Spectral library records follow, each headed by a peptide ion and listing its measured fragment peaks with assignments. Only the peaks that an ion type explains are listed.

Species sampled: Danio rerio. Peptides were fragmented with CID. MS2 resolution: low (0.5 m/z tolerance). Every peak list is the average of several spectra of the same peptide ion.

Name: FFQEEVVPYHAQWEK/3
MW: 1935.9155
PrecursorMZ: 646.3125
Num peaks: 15
295.00 93 b2
423.20 100 b3
529.80 999 y8^2
579.40 392 y9^2
629.00 195 y10^2
664.20 143 b5-NH3
693.80 150 y11^2
757.80 416 y12^2
781.40 109 y6-NH3
821.80 333 y13^2
879.40 142 b7
880.60 74 b7 M+1
895.40 97 y14^2
961.60 78 y7
1058.60 239 y8
Confidence: near certain, 99%

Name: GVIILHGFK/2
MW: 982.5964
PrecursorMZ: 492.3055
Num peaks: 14
270.20 231 b3
294.20 81 y2
351.20 278 y3
383.40 164 b4
414.20 999 y7^2
483.60 225 parent-H2O^2
488.20 378 y4
601.40 815 y5
633.40 195 b6
690.60 73 b7
696.60 48 y6-H2O
714.60 628 y6
827.60 343 y7
837.60 138 b8
Confidence: near certain, 99%